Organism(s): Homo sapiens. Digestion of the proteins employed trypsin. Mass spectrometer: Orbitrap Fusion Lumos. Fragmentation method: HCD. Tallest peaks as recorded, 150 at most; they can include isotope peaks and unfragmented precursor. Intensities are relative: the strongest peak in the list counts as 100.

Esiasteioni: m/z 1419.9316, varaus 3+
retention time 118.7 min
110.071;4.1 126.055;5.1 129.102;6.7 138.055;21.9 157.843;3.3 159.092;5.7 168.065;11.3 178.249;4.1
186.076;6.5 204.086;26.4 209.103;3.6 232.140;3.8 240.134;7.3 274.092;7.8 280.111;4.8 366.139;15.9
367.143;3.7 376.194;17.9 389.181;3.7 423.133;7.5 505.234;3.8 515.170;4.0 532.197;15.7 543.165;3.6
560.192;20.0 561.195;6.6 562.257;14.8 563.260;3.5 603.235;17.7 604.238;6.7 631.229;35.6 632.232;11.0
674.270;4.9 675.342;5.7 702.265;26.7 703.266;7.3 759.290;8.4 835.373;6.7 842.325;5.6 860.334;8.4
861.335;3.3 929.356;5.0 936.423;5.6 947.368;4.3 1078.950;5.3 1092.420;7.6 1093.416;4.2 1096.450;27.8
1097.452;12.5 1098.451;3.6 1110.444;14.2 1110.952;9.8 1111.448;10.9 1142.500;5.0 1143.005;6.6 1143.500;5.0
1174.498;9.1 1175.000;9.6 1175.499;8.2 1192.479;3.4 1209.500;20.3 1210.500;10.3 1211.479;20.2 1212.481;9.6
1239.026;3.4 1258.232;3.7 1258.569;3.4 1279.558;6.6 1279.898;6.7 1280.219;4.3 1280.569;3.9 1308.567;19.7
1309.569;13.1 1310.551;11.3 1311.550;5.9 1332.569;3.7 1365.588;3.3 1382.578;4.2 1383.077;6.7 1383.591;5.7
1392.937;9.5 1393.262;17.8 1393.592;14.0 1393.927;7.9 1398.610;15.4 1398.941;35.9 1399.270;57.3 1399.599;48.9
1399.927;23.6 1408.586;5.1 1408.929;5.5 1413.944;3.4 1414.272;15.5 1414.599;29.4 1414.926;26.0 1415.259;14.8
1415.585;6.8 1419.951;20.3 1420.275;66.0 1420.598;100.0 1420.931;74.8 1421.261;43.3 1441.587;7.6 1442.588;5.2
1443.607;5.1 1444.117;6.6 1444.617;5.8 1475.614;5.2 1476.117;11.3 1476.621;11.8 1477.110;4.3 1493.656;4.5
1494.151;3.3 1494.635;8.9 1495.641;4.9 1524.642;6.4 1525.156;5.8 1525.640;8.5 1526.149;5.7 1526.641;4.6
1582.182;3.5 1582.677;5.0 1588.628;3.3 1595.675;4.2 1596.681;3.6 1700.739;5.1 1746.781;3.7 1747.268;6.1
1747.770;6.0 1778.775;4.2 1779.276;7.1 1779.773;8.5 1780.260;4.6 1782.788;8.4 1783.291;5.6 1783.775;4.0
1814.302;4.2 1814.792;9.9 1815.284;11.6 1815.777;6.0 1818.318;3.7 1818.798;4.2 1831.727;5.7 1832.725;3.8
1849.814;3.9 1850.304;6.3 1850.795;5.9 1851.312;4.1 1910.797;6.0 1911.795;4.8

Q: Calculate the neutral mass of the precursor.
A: The calculation (m/z − 1.00728) × 3 returns 4256.773 Da.

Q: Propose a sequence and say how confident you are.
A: C(cam)FDHAAGTSYVVGETWEKPYQGWM(ox)MVDC(cam)TC(cam)LGEGSGR [strong, 95%]

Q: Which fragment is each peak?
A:
m/z 631.229: b(5)
m/z 1414.599: prec-NH3 3+ isotope
m/z 1096.450: y(10)
m/z 702.265: b(6)
m/z 1414.926: prec-NH3 3+ 2nd isotope
m/z 1209.500: b(11)
m/z 1211.479: y(11)
m/z 560.192: b(4)
m/z 1308.567: b(12)
m/z 376.194: y(4)
m/z 603.235: a(5)
m/z 532.197: a(4)
m/z 1414.272: prec-NH3 3+
m/z 1415.259: prec-NH3 3+ 3rd isotope
m/z 562.257: y(6)
m/z 1110.444: b(10)
m/z 1309.569: b(12) isotope
m/z 1097.452: y(10) isotope
m/z 1476.621: y(25) 2+ 2nd isotope
m/z 1815.284: y(32) 2+ 2nd isotope
m/z 1476.117: y(25) 2+ isotope
m/z 1310.551: y(12)
m/z 632.232: b(5) isotope
m/z 1111.448: b(10) isotope
m/z 1210.500: b(11) isotope
m/z 1814.792: y(32) 2+ isotope
m/z 1175.000: y(20) 2+ isotope
m/z 1212.481: y(11) isotope
m/z 1174.498: y(20) 2+
m/z 1494.635: b(14)
m/z 1779.773: y(31) 2+ 2nd isotope
m/z 860.334: b(8)
m/z 759.290: b(7)
m/z 1175.499: y(20) 2+ 2nd isotope
m/z 1441.587: y(13)
m/z 1092.420: b(10)-H2O
m/z 423.133: b(3)
m/z 703.266: b(6) isotope
m/z 1779.276: y(31) 2+ isotope
m/z 604.238: a(5) isotope
m/z 1383.077: y(23) 2+ isotope
m/z 835.373: y(8)
m/z 1143.005: y(20)-CH4SO 2+ isotope
m/z 561.195: b(4) isotope
m/z 1850.304: y(33) 2+ isotope
m/z 1910.797: b(17)
m/z 1815.777: y(32) 2+ 3rd isotope
m/z 1311.550: y(12) isotope
m/z 1850.795: y(33) 2+ 2nd isotope
m/z 675.342: y(7)
m/z 159.092: imm. W
m/z 1831.727: y(16)
m/z 1383.591: y(23) 2+ 2nd isotope
m/z 842.325: b(8)-H2O
m/z 936.423: y(9)
m/z 1442.588: y(13) isotope
m/z 1475.614: y(25) 2+
m/z 1143.500: y(20)-CH4SO 2+ 2nd isotope
m/z 1142.500: y(20)-CH4SO 2+
m/z 929.356: b(9)-H2O
m/z 1495.641: b(14) isotope
m/z 674.270: a(6)
m/z 280.111: a(2)
m/z 1911.795: b(17) isotope
m/z 1780.260: y(31) 2+ 3rd isotope
m/z 1477.110: y(25) 2+ 3rd isotope
m/z 947.368: b(9)
m/z 1382.578: y(23) 2+
m/z 1595.675: b(15)
m/z 1778.775: y(31) 2+
m/z 1093.416: b(10)-H2O isotope
m/z 1814.302: y(32) 2+
m/z 1851.312: y(33) 2+ 3rd isotope
m/z 110.071: imm. H
m/z 1849.814: y(33) 2+
m/z 1280.569: a(12)
m/z 1832.725: y(16) isotope
m/z 232.140: y(2)
m/z 505.234: y(5)
m/z 389.181: int. PYQ
m/z 209.103: int. HA
m/z 1098.451: y(10) 2nd isotope
m/z 1596.681: b(15) isotope
m/z 563.260: y(6) isotope
m/z 1413.944: prec-H2O 3+
m/z 1239.026: y(21) 2+
m/z 1588.628: y(14)
m/z 1365.588: b(13)
m/z 861.335: b(8) isotope

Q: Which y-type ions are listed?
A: y2, y4, y5, y6, y7, y8, y9, y10, y11, y12, y13, y14, y16, y20, y21, y23, y25, y31, y32 and y33.

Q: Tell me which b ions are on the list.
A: b3, b4, b5, b6, b7, b8, b9, b10, b11, b12, b13, b14, b15 and b17.